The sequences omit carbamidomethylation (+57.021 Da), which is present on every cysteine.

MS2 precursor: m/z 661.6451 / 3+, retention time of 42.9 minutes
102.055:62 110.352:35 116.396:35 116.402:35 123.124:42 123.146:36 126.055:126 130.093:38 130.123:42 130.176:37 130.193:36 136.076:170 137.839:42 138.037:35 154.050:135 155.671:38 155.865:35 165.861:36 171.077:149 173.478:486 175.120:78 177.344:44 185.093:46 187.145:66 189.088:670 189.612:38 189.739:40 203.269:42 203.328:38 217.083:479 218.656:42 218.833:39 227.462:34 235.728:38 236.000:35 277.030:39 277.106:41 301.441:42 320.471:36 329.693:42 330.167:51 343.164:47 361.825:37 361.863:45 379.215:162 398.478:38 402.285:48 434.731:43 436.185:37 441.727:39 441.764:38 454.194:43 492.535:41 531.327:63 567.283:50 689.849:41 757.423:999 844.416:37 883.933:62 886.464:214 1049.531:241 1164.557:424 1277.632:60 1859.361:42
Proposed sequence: SEEGTTTLDYEPEEVKR
ID confidence: 0.99
Modifications: none
Chemical formula: C83H131N21O35
Matched intensity: 60%
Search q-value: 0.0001
Species: Nitratidesulfovibrio vulgaris
Measured neutral mass: 1981.913 Da
Order not shown by the fragments: S1-E2, E3-T6, P12-E13, V15-K16
Labelled peaks:
y1 175.120
y3 402.285
y4 531.327
y6 757.423
y6 2+ 379.215
y7 886.464
y8 1049.531
y9 1164.557
y10 1277.632
y11 2+ 689.849
y15 2+ 883.933
b2 217.083
y7-H2O 2+ 434.731
a2 189.088
internal-TLD 330.167
imm(E) 102.055
imm(Y) 136.076

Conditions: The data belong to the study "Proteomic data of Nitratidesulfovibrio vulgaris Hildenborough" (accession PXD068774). Sample origin: Nitratidesulfovibrio vulgaris str. Hildenborough. Experimental condition: strain: Hildenborough DSM 644; material: whole cell pellet; treatment: no sulfamethoxazole; dose: 0 µM; medium: hydrogen, acetate, sulfate; time: day 31, late stationary phase; extract: tryptic digest of crude extract. The peptides come from proteins digested with trypsin. Instrument: Orbitrap Fusion, HCD.